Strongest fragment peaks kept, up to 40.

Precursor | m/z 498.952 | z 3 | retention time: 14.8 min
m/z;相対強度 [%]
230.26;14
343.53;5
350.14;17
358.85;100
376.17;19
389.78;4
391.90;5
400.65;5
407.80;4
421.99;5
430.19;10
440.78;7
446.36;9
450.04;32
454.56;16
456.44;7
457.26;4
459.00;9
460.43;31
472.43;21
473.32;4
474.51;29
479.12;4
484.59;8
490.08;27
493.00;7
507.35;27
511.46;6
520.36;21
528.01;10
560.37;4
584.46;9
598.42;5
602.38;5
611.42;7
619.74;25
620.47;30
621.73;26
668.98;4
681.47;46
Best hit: [TMT6plex]-LSPAT[Phospho]PSRK[TMT6plex]
Estimated probability: 95%
Formula: C57[13C]8H114N15[15N]2O20P
Intensity explained: 33%
Source protein: ATPase MORC2 (MORC2, Q9Y6X9)
Position in protein: 729-737
Taxon: Homo sapiens
Residues whose order the peaks leave open: L1-S2, P3-A4, P6-R8
Peaks accounted for: 358.85: y4²⁺ | 681.47: b5-H3PO4 | 376.17: y1 | 430.19: b2 | 528.01: y8-H3PO4²⁺ | 511.46: b8-H3PO4²⁺ | 602.38: y3-NH3 | 598.42: b4 | 560.37: b8²⁺ | 389.78: b6-H3PO4²⁺

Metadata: In terms of species, the sample is from Homo sapiens. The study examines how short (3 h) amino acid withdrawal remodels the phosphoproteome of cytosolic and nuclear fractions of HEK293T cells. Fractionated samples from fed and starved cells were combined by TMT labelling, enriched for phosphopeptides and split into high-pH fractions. The sample: strain: HEK293T; material: cells; extract: phosphopeptide enrichment (Fe-NTA); fraction: 6. The peptides result from digestion with trypsin. How were the spectra acquired? On Orbitrap Fusion Lumos, using CID. Fragments were measured at unit resolution, so match them within 0.5 m/z.